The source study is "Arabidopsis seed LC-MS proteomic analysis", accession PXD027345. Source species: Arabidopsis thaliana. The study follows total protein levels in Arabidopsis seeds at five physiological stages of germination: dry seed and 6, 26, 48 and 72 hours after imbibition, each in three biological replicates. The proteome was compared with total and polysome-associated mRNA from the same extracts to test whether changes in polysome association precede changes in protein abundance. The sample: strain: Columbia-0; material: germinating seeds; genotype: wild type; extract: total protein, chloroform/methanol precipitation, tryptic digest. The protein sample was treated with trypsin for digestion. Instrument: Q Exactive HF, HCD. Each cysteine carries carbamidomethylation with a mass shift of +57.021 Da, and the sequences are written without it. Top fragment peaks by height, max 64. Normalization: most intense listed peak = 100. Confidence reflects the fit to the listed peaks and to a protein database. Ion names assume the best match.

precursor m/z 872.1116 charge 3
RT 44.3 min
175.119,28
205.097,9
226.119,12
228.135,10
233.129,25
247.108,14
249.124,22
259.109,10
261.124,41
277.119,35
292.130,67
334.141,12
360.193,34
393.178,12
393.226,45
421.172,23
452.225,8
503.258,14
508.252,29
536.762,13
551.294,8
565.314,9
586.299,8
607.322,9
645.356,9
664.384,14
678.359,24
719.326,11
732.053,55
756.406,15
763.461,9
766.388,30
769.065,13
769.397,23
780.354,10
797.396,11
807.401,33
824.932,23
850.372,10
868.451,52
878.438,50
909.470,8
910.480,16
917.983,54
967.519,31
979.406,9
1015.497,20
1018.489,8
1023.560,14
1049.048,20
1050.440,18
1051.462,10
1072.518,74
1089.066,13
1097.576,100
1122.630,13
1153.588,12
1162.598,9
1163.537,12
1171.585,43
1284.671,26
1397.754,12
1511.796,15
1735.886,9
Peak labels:
175.119: y1 +R
393.226: y3 +AF
508.252: y4 +D
607.322: y5 +V
678.359: y6 +A
807.401: y7 +E
878.438: y8 +A
1015.497: y9 +H
1072.518: y10 +G
536.762: y10(2+)
1171.585: y11 +V
586.299: y11(2+)
1284.671: y12 +L
1397.754: y13 +L
1511.796: y14 +N
756.406: y14(2+)
824.932: y15(2+) +H
1735.886: y16 +S
868.451: y16(2+)
917.983: y17(2+) +V
967.519: y18(2+) +V
1049.048: y19(2+) +Y
1097.576: y20(2+) +P
292.130: b3 +SGF
421.172: b4 +E
780.354: b7 +PYV
909.470: y17-NH3(2+)
1089.066: y20-NH3(2+)
393.178: a4
205.097: int GF
228.135: int NL
233.129: int PY-CO
249.124: int FE-CO
259.109: int FE-H2O
261.124: int PY
277.119: int FE
334.141: int GFE
360.193: int PYV
452.225: int SHNL
Potential peptides:
1. SGFEPYVVSHNLLVGHAEAVDAFR, 0.99
Modifications: none | Precursor error: +5.9 ppm | Bonds covered: 20 of 23 | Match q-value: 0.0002 | Measured neutral mass: 2613.313 Da